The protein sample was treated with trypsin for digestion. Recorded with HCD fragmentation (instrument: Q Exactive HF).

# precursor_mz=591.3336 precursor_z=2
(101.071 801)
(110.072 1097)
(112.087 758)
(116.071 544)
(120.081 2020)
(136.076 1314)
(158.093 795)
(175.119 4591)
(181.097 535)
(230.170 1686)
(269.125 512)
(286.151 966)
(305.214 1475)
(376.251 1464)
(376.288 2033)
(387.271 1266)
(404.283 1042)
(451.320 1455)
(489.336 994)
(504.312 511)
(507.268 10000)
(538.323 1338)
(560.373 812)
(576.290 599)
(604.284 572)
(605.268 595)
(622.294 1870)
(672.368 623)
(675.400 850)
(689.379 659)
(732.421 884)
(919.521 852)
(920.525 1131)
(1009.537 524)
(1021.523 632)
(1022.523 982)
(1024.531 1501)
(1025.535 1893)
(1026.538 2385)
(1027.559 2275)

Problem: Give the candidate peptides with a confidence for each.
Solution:
#1 (tmtpro)-ALAN(deam)GFQR | 99%

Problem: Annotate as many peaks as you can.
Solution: 507.268 -> y4; 175.119 -> y1; 120.081 -> imm F; 622.294 -> y5; 305.214 -> whole tag; 376.251 -> b1; 489.336 -> b2; 286.151 -> y2-NH3; 732.421 -> b5; 675.400 -> b4; 560.373 -> b3; 101.071 -> imm Q; 158.093 -> y1-NH3; 112.087 -> imm R-NH3; 605.268 -> y5-NH3

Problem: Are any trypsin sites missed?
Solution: The peptide contains none.

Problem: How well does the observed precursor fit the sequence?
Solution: The deviation from the calculated m/z of 591.3335 is +0.1 ppm.